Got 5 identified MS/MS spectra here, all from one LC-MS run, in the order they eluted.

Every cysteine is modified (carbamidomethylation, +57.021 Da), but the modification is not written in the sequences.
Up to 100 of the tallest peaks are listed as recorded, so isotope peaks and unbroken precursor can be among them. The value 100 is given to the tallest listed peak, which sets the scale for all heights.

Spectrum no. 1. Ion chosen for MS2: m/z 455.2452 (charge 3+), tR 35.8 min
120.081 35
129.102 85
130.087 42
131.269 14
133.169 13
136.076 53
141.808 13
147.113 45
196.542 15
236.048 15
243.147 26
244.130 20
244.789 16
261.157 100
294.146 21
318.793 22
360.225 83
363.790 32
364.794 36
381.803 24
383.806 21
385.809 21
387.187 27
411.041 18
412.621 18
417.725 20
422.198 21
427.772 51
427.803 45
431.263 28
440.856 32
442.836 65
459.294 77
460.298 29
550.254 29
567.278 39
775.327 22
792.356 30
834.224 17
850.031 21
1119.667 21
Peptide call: KEEYQNIVVNK
Assignment confidence: firm
Runners-up: n/a
Fragment assignments: y2 = 261.157, y1-H2O = 129.102, y3 = 360.225, y4 = 459.294, immonium Y = 136.076, y1 = 147.113, y1-NH3 = 130.087, b6 = 792.356, b4 = 550.254, y4 isotope = 460.298, b3 = 387.187, y2-H2O = 243.147, b6-NH3 = 775.327, y2-NH3 = 244.130

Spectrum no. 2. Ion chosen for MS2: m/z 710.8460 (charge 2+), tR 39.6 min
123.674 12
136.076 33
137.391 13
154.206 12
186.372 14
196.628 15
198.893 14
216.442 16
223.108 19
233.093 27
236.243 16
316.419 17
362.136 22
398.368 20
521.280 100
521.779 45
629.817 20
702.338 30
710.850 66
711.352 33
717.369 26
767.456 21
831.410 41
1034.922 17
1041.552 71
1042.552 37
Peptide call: YSEPINHEYLR
Assignment confidence: good
Runners-up: n/a
Fragment assignments: y8(2+) = 521.280, y8 = 1041.552, prec(2+) = 710.850, y8(2+) isotope = 521.779, y6 = 831.410, y8 isotope = 1042.552, prec(2+) isotope = 711.352, immonium Y = 136.076, prec-NH3(2+) = 702.338, b2-H2O = 233.093, y5 = 717.369, b3-H2O = 362.136, a2 = 223.108

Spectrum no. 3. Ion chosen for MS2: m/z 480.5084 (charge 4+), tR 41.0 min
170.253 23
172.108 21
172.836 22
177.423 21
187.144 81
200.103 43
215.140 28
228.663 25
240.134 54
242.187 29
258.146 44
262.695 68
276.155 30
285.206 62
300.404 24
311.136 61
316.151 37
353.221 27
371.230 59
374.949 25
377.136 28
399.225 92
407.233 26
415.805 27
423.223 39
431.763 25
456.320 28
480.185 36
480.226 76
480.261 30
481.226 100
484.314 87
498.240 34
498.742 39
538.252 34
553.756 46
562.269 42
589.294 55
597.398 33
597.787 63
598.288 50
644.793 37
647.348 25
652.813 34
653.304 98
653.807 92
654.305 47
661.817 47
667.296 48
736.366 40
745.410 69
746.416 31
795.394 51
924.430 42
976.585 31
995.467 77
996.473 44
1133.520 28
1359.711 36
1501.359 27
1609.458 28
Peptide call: IKEIIQAQAEKEDFEK
Assignment confidence: firm
Runners-up: n/a
Fragment assignments: y11-NH3(2+) = 653.304, y11-NH3(2+) isotope = 653.807, b4 = 484.314, y8 = 995.467, y10(2+) = 597.787, b3 = 371.230, y6 = 795.394, y10(2+) isotope = 598.288, y5 = 667.296, y11(2+) = 661.817, y11-NH3(2+) 2nd isotope = 654.305, y9-NH3(2+) = 553.756, y2-H2O = 258.146, y8 isotope = 996.473, int(QA) = 200.103, y7 = 924.430, y9(2+) = 562.269, y8(2+) isotope = 498.742, y3 = 423.223, y4 = 538.252, y8(2+) = 498.240, y11-H2O(2+) = 652.813, b5 = 597.398, y2 = 276.155, b2 = 242.187, a4 = 456.320, b3-H2O = 353.221, int(QA-CO) = 172.108

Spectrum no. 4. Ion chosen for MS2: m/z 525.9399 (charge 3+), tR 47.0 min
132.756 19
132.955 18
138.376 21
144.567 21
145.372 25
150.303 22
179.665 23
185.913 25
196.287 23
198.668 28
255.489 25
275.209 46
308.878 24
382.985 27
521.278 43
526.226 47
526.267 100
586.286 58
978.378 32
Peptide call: KLNDDINELMDKK
Assignment confidence: good
Runners-up: n/a
Fragment assignments: b5 = 586.286, y2 = 275.209, y4 = 521.278

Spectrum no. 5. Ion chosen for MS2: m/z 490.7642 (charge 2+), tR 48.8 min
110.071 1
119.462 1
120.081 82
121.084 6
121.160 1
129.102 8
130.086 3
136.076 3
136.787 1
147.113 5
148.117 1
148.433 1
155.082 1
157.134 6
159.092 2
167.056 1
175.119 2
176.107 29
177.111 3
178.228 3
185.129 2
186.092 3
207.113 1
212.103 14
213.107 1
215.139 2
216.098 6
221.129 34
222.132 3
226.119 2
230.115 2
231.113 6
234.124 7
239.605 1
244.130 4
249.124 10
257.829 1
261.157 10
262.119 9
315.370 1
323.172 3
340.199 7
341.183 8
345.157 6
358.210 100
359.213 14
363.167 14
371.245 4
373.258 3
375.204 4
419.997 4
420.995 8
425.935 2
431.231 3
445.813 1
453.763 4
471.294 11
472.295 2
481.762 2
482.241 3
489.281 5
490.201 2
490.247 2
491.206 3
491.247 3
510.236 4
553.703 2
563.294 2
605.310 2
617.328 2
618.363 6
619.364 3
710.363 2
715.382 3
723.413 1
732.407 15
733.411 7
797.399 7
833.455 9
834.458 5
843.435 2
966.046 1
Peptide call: FTNFIPNK
Assignment confidence: firm
Runners-up: n/a
Fragment assignments: y3 = 358.210, immonium F = 120.081, a2 = 221.129, y6 = 732.407, int(PN) = 212.103, b3 = 363.167, y3 isotope = 359.213, y4 = 471.294, b2 = 249.124, y2 = 261.157, y7 = 833.455, int(NF) = 262.119, y1-H2O = 129.102, y3-NH3 = 341.183, int(NF-CO) = 234.124, y3-H2O = 340.199, y6 isotope = 733.411, b3-H2O = 345.157, y5 = 618.363, b2-H2O = 231.113, int(TN) = 216.098, immonium F isotope = 121.084, y7 isotope = 834.458, y1 = 147.113, int(NFI) = 375.204, y2-NH3 = 244.130, b4 = 510.236, y1-NH3 = 130.086, y5 isotope = 619.364, a2 isotope = 222.132, a4 = 482.241, y6-NH3 = 715.382, prec-H2O(2+) = 481.762, y4 isotope = 472.295, b5-H2O = 605.310, int(PN) isotope = 213.107, y1 isotope = 148.117

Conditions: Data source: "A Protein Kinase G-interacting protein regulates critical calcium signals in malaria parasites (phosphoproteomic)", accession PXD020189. organism=Plasmodium berghei ANKA. The study examines how the cGMP-dependent protein kinase PKG controls calcium signals in malaria parasites through its partner protein ICM1. Phosphoproteomic analysis in Plasmodium berghei gametocytes maps a densely phosphorylated ICM1 region whose phosphorylation depends on PKG activity. Cleaved with trypsin. MS instrument: Orbitrap Fusion Lumos.